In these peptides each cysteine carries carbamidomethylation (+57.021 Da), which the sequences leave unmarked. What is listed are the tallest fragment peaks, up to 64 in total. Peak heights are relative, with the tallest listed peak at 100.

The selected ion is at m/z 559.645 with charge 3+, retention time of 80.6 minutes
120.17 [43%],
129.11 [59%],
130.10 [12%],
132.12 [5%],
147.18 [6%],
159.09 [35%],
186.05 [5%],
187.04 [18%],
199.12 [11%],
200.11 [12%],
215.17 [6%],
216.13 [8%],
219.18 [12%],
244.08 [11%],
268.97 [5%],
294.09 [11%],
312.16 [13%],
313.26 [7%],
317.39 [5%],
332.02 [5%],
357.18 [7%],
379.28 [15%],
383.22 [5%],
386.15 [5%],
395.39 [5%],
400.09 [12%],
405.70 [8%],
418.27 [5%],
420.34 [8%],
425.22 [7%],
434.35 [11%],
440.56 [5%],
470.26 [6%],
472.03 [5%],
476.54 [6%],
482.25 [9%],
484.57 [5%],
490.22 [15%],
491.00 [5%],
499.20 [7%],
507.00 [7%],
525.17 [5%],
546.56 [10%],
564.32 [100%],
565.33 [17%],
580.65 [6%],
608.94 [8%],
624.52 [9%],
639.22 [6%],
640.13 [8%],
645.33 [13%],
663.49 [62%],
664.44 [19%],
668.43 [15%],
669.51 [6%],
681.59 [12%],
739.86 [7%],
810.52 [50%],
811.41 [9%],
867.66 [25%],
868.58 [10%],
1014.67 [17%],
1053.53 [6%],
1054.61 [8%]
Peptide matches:
* AKPTLLGWFVGQTMK (99%)
Mods: none | Molecular formula: C79H125N19O19S | Monoisotopic mass: 1675.9120 Da | Backbone bonds with an ion: 7 of 14 | Protein match: Aspartyl/glutamyl-tRNA(Asn/Gln) amidotransferase subunit B (gatB, A9VWZ8) | Position in protein: 454-468 | Residues whose order the peaks leave open: A1-L6, G11-Q12, T13-M14
Fragment matches: y1 147.18, y3 379.28, y5 564.32, y6 663.49, y7 810.52, y7^2 405.70, y9 1053.53, b6 624.52, b7 681.59, b8 867.66, b8^2 434.35, b9 1014.67, y1-H2O 129.11, b2 or b4^2 200.11, imm F 120.17, imm W 159.09, y5 isotope 565.33, y6 isotope 664.44, y7 isotope 811.41, b8 isotope 868.58

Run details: The sample derives from Methylorubrum extorquens PA1. Sample conditions: strain: PA1; material: bacterial cells. The digestion used trypsin. Run on Orbitrap Fusion, fragmented with HCD. Fragment tolerance: 0.5 m/z.